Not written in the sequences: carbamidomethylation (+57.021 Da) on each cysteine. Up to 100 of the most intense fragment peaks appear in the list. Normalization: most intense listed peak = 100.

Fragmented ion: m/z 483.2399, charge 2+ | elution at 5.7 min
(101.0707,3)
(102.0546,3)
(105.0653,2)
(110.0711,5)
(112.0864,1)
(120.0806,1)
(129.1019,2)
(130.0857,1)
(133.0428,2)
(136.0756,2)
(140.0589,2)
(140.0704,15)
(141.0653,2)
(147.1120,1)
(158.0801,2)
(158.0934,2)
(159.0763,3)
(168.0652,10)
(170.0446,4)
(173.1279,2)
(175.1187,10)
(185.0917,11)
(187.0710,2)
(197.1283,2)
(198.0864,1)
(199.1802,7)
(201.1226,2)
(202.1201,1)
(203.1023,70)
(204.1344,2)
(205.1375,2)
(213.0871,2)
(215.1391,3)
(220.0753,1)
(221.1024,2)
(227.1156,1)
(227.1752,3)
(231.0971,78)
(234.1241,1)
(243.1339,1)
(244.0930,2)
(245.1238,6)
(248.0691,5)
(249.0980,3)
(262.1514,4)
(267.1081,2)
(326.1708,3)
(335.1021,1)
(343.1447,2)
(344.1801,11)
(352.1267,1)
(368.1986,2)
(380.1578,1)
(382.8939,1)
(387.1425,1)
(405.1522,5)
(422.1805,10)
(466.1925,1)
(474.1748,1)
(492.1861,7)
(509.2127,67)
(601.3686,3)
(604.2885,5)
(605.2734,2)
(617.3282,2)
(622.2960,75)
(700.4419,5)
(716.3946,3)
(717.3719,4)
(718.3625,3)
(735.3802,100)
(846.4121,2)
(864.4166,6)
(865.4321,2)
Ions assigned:
ion	m/z
y1+	175.1187
y2+	262.1514
y3+	422.1805
y4+	509.2127
y5+	622.2960
y6+	735.3802
y7+	864.4166
b2+	231.0971
b3+	344.1801
y1-NH3+	158.0934
y2-NH3+	245.1238
y3-NH3+	405.1522
y4-NH3+	492.1861
y5-H2O+	604.2885
y5-NH3+	605.2734
y6-H2O+	717.3719
y7-H2O+	846.4121
b2-H2O+	213.0871
b3-H2O+	326.1708
a2+	203.1023
internal LS-CO	173.1279
internal LL-CO	199.1802
internal LS	201.1226
internal EL-CO	215.1391
internal SC-CO	220.0753
internal LL	227.1752
internal EL	243.1339
internal SC	248.0691
internal SCS	335.1021
immonium E	102.0546
immonium R-NH3	112.0864
immonium C(cam)	133.0428
Peptide candidates:
1. TELLSCSR, secure
Chemical formula: C38H68N12O15S | Calculated mass: 964.4648 Da | Mass error: +0.5 ppm | Intensity explained: 82% | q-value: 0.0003 | Neutral mass: 964.465 Da | Order not fixed by the main ion series: none

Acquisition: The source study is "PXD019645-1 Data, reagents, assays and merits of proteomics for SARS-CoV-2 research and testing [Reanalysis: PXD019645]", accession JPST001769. The digestion used trypsin. Measured on Orbitrap Fusion Lumos.